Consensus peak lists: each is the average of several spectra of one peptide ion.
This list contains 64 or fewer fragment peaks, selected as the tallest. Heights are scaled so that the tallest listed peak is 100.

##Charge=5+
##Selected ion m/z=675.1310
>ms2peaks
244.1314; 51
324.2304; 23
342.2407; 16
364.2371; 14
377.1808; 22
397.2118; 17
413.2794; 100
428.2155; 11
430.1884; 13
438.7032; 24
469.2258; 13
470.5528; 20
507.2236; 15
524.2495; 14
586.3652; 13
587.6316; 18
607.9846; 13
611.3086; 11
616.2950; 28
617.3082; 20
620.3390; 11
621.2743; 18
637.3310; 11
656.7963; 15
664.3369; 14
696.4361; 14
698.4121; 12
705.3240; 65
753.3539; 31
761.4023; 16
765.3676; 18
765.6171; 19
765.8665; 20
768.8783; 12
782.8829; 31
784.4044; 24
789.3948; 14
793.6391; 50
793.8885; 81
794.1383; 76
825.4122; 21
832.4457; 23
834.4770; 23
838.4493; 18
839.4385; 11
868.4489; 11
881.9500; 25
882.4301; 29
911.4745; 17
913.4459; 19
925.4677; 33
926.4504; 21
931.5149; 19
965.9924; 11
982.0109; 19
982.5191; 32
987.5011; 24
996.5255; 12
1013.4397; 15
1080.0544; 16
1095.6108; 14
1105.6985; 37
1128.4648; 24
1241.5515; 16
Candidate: SLLNNDREAEREHLTALPALDMEHFMYR
ID confidence: 0.90
Mods: none | Bond coverage: 10 of 27 | Protein match: Uncharacterized protein YbjD (ybjD, P75828) | Residues: 452-479 | Taxon: Escherichia coli | Order not shown by the fragments: S1-H13, L14-A16, M22-E23, M26-R28
Identified fragments: 705.3240 y11++ | 925.4677 b16++ | 982.5191 b17++ isotope | 753.3539 y5 | 782.8829 b13++ | 616.2950 y4 | 1128.4648 y8 | 377.1808 y5++ | 617.3082 b16+++ | 470.5528 y11+++ | 982.0109 b17++ | 621.2743 y9++ | 397.2118 internal PALD | 1241.5515 y9 | 1013.4397 y7 | 507.2236 y7++ | 656.7963 y10++ | 469.2258 y3

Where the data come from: Sample origin: Escherichia coli. Fragmentation method: HCD.